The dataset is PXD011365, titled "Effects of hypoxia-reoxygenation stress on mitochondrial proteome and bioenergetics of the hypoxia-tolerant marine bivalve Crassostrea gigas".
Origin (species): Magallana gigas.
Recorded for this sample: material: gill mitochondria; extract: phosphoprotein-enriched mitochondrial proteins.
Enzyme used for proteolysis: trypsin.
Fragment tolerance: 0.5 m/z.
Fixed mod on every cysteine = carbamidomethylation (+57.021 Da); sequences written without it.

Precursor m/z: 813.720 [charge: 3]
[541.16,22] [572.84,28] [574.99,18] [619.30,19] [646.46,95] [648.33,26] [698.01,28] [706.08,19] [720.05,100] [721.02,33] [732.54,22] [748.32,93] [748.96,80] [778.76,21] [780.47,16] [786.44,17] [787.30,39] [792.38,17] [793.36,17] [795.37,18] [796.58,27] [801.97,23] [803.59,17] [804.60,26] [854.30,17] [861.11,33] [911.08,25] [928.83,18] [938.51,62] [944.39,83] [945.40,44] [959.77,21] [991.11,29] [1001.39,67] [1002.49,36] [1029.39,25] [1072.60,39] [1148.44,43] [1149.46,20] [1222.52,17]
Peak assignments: 619.30: y6 | 732.54: y7 +I | 944.39: y9 +PD | 1001.39: y10 +G | 1148.44: y11 +F | 574.99: y11^2+ | 648.33: y12^2+ +M[Oxidation] | 698.01: y13^2+ +V | 572.84: b10^2+ | 646.46: b11^2+ +M[Oxidation] | 720.05: b12^2+ +F | 748.32: b13^2+ +G | 854.30: b15^2+ +PD | 911.08: b16^2+ +I | 991.11: b17^2+ +C | 945.40: y9 13C | 1149.46: y11 13C
Sequences that fit:
- KLHGDSPYFVM[Oxidation]FGPDICGPGTK	99%
Molecular formula: C110H163N27O32S2; Calculated monoisotopic mass: 2438.1399 Da; Explained intensity: 54%; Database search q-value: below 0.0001; Residues whose order the peaks leave open: K1-F9, P14-D15, G18-K22